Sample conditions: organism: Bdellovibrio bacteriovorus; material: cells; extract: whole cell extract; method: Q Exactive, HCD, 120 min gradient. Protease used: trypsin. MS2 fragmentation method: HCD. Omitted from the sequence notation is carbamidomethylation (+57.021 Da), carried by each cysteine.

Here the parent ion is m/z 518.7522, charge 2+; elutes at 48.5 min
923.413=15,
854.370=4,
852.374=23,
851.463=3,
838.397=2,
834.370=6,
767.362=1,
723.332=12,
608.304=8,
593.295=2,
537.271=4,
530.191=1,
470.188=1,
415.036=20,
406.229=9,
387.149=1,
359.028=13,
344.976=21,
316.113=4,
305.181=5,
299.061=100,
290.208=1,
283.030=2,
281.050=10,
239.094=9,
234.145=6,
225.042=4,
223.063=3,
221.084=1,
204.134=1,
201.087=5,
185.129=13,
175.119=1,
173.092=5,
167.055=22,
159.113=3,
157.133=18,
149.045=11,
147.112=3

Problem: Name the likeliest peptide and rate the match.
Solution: LAEDAMTASK
Confidence: secure, 99%

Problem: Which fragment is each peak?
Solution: 147.112 = y1 | 234.145 = y2 | 305.181 = y3 | 406.229 = y4 | 537.271 = y5 | 608.304 = y6 | 723.332 = y7 | 852.374 = y8 | 923.413 = y9 | 185.129 = b2 | 834.370 = y8-H2O | 157.133 = a2 | 316.113 = int AED | 387.149 = int AEDA

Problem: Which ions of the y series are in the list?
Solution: y1, y2, y3, y4, y5, y6, y7, y8 and y9.

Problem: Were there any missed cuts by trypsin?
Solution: The peptide contains none.

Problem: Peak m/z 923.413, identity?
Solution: Ion: y9. m/z: 923.413. Corresponds to the last 9 residues (AEDAMTASK), charge 1+.